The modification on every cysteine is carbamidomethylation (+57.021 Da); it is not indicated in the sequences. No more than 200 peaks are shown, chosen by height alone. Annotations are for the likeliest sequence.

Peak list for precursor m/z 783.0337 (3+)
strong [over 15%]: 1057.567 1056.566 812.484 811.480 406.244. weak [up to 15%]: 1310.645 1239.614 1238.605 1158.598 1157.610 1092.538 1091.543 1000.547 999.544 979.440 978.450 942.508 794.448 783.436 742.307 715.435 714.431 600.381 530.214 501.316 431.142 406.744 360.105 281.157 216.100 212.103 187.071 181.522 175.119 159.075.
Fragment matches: 175.12 y1 | 501.32 y4 | 600.38 y5 | 714.43 y6 | 811.48 y7 | 406.24 y7++ | 999.54 y9 | 1056.57 y10 | 1157.61 y11 | 187.07 b2 | 431.14 b4 | 530.21 b5 | 794.45 y7-NH3 | 159.08 a2 | 212.10 PN internal | 216.10 TGG internal | 360.11 DED internal | 406.74 y7++ iso1 | 715.44 y6 iso1 | 812.48 y7 iso1 | 1000.55 y9 iso1 | 1057.57 y10 iso1
Proposed sequence: ADEDVAGTSTGDATGGMPNVNLVR 0.99
Elemental formula: C94H155N29O39S
Error: +1.5 ppm
Intensity explained: 79%
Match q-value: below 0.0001
From protein: Helicase associated domain (Ha2) protein (TGME49_318440, A0A125YMN8)
Observed mass: 2346.079 Da
Order taken from the database: A1-D2, E3-D4, A6-A13, G16-M17, N21-V23

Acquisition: Derived from Toxoplasma gondii ME49. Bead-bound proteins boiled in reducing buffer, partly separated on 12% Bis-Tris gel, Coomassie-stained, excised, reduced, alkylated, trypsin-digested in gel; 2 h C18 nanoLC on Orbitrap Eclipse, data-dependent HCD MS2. Sample details: strain: ME49; extract: in-gel tryptic digest. The proteins were cleaved with trypsin. Spectrometer: Orbitrap Eclipse.